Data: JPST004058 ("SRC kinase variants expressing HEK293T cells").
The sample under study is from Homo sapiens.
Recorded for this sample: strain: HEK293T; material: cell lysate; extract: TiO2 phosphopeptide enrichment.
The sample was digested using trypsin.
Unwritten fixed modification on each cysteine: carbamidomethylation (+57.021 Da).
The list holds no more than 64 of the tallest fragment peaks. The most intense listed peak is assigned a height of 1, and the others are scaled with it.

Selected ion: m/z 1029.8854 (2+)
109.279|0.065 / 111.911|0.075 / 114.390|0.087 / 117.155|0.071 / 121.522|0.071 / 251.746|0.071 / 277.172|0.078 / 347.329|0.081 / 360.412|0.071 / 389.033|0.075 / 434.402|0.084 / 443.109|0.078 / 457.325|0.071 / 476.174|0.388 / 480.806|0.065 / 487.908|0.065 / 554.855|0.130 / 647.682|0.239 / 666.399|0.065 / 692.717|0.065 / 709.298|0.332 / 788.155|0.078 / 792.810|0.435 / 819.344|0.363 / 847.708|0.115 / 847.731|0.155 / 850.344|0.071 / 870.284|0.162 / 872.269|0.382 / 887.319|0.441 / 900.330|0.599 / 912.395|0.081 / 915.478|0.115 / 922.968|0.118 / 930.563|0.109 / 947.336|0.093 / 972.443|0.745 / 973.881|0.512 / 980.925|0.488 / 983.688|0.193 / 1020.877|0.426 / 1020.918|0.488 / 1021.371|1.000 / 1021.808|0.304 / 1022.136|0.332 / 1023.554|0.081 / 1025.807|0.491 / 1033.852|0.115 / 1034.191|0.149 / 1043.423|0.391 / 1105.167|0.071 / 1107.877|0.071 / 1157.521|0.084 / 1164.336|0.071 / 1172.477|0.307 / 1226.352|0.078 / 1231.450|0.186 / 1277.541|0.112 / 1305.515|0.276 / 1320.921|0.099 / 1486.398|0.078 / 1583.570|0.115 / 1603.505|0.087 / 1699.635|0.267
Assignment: CVTDPAY[+79.9663]EDVNNCHER
Estimated confidence: high, 90%
Elemental formula: C79H120N25O34PS2 | Calculated monoisotopic mass: 2057.7609 Da | Species: Homo sapiens | Observed mass: 2057.756 Da
Labelled peaks: 476.174 [b4]; 900.330 [y14++]; 1020.877 [precursor-H2O++]; 1021.371 [precursor-NH3++]; 1043.423 [y8]; 1172.477 [y9]; 1583.570 [y12]